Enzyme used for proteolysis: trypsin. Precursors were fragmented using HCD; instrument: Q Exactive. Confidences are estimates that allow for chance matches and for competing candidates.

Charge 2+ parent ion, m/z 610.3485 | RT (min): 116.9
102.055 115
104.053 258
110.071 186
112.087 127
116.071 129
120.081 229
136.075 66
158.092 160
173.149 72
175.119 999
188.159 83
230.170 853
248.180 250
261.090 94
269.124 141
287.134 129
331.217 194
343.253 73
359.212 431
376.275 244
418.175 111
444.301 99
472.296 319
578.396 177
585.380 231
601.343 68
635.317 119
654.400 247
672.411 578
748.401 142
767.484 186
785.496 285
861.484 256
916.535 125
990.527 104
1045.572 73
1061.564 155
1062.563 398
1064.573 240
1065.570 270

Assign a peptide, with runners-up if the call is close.
[TMT6plex]-EIISLMER, 99%

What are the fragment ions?
  175.119 y1
  635.317 y5
  748.401 y6
  861.484 y7
  359.212 b1
  472.296 b2
  585.380 b3
  672.411 b4
  785.496 b5
  916.535 b6
  1045.572 b7
  158.092 y1-NH3
  287.134 y2-NH3
  418.175 y3-NH3
  654.400 b4-H2O
  767.484 b5-H2O
  331.217 a1
  444.301 a2
  601.343 p-H2O 2+
  261.090 int. ME
  102.055 Imm-E
  104.053 Imm-M
  112.087 Imm-R-NH3
  230.170 tag ion

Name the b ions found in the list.
b1, b2, b3, b4, b5, b6 and b7.